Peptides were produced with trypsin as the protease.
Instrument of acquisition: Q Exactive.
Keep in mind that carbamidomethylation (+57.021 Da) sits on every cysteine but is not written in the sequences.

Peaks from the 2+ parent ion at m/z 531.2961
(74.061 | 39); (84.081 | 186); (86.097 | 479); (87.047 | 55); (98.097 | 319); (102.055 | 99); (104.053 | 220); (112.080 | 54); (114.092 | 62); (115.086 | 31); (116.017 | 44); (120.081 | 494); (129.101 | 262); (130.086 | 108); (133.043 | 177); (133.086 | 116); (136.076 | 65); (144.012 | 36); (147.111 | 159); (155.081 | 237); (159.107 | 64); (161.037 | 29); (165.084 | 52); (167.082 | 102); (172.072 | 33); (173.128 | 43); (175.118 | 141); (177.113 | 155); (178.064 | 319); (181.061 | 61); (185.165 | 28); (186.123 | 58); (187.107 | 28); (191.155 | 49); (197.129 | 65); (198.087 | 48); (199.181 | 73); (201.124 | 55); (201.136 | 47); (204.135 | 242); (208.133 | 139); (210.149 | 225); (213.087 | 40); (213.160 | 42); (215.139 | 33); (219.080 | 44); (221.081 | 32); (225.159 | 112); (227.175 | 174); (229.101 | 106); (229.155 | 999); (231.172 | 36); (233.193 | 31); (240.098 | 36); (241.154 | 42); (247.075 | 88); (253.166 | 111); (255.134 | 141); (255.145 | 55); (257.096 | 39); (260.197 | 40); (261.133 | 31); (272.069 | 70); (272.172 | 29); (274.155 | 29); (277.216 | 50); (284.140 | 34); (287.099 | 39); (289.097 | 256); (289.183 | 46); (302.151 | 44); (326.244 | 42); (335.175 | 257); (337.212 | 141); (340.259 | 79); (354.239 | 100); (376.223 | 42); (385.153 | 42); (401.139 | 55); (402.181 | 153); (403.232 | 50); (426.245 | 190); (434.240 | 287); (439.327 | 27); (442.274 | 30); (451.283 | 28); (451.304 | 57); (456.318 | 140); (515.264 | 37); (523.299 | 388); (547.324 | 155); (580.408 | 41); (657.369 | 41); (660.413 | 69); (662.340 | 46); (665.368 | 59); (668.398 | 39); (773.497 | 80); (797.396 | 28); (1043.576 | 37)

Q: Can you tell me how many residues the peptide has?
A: 9 amino acid residues.

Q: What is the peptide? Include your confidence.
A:
1. CQLLIVMGK (confidence 99%)

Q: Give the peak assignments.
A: 147.11 = y1, 204.14 = y2, 335.18 = y3, 434.24 = y4, 547.32 = y5, 660.41 = y6, 773.50 = y7, 451.28 = y8(2+), 289.10 = b2, 402.18 = b3, 515.26 = b4, 129.10 = y1-H2O, 130.09 = y1-NH3, 186.12 = y2-H2O, 187.11 = y2-NH3, 272.07 = b2-NH3, 385.15 = b3-NH3, 133.04 = a1, 326.24 = LIV internal, 340.26 = LLI internal, 439.33 = LLIV internal, 84.08 = imm. K-NH3, 86.10 = imm. L/I, 104.05 = imm. M